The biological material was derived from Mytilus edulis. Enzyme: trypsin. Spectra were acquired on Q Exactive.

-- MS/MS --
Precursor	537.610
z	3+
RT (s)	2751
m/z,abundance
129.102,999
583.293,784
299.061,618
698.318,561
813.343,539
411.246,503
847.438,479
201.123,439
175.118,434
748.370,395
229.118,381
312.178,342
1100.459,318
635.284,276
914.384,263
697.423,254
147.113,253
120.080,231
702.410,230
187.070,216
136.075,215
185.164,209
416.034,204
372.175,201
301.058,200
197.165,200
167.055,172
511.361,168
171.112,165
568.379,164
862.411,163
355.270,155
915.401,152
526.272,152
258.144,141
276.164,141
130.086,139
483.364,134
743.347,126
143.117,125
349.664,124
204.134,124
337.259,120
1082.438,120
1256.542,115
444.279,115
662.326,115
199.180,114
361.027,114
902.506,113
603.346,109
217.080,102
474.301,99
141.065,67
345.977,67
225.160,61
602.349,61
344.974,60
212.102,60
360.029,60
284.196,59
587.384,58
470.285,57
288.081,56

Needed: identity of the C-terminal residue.
Arginine (R)

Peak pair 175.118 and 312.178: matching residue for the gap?
Difference 137.060, in line with histidine (H) (residue mass 137.059).

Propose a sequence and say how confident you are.
KLLGVGETDDGDVHR, almost certain

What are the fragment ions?
175.12 y(1) | 225.16 b(2)-NH3 | 284.20 internal-LLG | 288.08 internal-DDG | 312.18 y(2) | 337.26 b(3)-H2O | 349.66 y(6)(2+) | 355.27 b(3) | 411.25 y(3) | 483.36 a(5) | 511.36 b(5) | 526.27 y(4) | 568.38 b(6) | 583.29 y(5) | 697.42 b(7) | 698.32 y(6) | 813.34 y(7) | 914.38 y(8) | 1082.44 y(10)-H2O | 1100.46 y(10) | 1256.54 y(12)